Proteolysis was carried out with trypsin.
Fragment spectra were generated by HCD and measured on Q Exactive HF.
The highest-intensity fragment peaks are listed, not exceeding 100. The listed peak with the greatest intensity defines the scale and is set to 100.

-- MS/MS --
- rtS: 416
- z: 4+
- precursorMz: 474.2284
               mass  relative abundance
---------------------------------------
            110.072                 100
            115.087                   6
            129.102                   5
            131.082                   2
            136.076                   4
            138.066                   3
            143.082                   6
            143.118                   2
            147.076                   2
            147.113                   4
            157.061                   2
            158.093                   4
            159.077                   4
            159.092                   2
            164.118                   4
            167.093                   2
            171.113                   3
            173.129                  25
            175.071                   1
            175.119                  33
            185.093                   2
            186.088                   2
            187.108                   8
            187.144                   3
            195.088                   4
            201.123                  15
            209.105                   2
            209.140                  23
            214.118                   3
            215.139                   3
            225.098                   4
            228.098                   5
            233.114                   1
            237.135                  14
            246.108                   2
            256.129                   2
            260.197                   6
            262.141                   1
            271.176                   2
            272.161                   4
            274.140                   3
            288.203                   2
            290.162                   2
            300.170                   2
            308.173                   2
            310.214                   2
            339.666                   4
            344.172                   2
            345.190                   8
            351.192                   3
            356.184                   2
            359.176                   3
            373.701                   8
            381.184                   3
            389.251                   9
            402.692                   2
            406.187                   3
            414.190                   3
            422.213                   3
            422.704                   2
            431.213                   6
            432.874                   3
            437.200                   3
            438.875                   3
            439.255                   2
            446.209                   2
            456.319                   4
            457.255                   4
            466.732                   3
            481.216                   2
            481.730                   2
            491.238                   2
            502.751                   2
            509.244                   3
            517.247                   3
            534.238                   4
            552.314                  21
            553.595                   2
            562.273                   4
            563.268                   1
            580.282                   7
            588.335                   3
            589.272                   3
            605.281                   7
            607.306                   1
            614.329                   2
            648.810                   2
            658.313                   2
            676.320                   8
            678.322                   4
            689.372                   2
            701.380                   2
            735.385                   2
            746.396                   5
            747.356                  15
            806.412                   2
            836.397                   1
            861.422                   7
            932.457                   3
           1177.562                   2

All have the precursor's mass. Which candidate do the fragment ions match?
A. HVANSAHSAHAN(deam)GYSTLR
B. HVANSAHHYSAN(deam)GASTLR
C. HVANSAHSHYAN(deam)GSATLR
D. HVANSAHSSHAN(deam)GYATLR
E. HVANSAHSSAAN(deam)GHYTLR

E, sequence HVANSAHSSAAN(deam)GHYTLR. Number of matched b and y ions: 13 for A, 12 for B, 13 for C, 14 for D and 24 for E.

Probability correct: 0.99
Fragment ions: 110.072 -> H immonium; 175.119 -> y1; 209.140 -> a2; 552.314 -> y4; 237.135 -> b2; 389.251 -> y3; 345.190 -> y5 2+; 373.701 -> y6 2+; 580.282 -> b6; 861.422 -> y7; 115.087 -> int AA-CO; 431.213 -> y7 2+; 143.082 -> int AA; 746.396 -> y6; 228.098 -> int SSA-H2O; 195.088 -> int GH; 158.093 -> y1-NH3; 225.098 -> int HS; 136.076 -> Y immonium; 562.273 -> b6-H2O; 159.077 -> int SA; 187.144 -> int TL-CO; 171.113 -> int VA; 359.176 -> b7 2+; 215.139 -> int TL; 437.200 -> b9-H2O 2+; 422.213 -> b4; 509.244 -> b5; 438.875 -> y12 3+; 466.732 -> y8 2+; 932.457 -> y8; 517.247 -> b11 2+; 481.730 -> b10 2+; 491.238 -> b5-H2O; 131.082 -> int SA-CO; 288.203 -> y2; 402.692 -> b8 2+; 271.176 -> y2-NH3; 246.108 -> int SSA; 167.093 -> int GH-CO; 157.061 -> int SS-H2O; 689.372 -> y5; 308.173 -> b3; 143.118 -> int VA-CO; 290.162 -> b3-H2O; 186.088 -> int AN; 648.810 -> y12-H2O 2+; 147.076 -> int SS-CO; 209.105 -> int AH; 446.209 -> b9 2+; 1177.562 -> y11; 422.704 -> y7-NH3 2+; 175.071 -> int SS